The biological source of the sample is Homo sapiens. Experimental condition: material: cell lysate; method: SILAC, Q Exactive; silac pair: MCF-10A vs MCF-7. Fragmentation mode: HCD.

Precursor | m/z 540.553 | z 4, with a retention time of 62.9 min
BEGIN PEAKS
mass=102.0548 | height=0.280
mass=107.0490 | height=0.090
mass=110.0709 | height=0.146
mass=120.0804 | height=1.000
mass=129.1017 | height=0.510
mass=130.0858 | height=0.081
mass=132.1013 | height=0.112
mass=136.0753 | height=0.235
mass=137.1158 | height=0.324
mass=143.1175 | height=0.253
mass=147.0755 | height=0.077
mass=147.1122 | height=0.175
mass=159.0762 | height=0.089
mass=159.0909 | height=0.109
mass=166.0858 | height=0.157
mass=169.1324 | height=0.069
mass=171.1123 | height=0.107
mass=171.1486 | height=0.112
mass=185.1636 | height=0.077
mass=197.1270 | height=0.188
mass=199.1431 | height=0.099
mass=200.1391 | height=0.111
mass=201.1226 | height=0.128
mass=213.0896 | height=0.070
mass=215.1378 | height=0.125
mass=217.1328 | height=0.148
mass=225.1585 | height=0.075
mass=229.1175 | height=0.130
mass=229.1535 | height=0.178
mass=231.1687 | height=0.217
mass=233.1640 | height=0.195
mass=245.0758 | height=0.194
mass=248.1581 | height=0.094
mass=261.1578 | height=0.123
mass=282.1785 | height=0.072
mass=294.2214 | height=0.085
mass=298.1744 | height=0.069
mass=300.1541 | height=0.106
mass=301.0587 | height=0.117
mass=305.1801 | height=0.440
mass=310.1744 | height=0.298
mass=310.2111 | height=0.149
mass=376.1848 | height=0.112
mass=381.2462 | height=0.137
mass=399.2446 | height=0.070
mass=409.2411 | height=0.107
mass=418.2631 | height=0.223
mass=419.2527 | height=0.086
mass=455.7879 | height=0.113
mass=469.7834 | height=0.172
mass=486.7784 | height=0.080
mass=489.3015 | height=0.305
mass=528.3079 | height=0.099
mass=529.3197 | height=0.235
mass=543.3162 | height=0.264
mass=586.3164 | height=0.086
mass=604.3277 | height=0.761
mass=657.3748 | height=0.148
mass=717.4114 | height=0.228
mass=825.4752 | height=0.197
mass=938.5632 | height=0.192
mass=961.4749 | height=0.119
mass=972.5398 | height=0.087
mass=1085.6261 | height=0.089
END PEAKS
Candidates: {"AKEKAPSIIFIDELDAIGTK": "99%"}
Calculated monoisotopic mass: 2158.1885 Da | Explained intensity: 63% | Backbone bonds with an ion: 14 of 19 | Measured neutral mass: 2158.183 Da
Annotated peaks: 147.1122 y1 | 248.1581 y2 | 305.1801 y3 | 418.2631 y4 | 489.3015 y5 | 604.3277 y6 | 717.4114 y7 | 961.4749 y9 | 200.1391 b2 | 528.3079 b5 | 825.4752 b8 | 938.5632 b9 | 469.7834 b9^2+ | 1085.6261 b10 | 543.3162 b10^2+ | 657.3748 b12^2+ | 129.1017 y1-18 | 130.0858 y1-17 | 201.1226 y4-17^2+ | 586.3164 y6-18 | 143.1175 int. IG-28 | 159.0762 int. GT | 171.1123 int. IG | 229.1175 int. ID | 233.1640 int. IF-28 | 245.0758 int. DE | 261.1578 int. IF | 298.1744 int. PSI | 300.1541 int. LDA | 376.1848 int. FID | 102.0548 E immonium | 120.0804 F immonium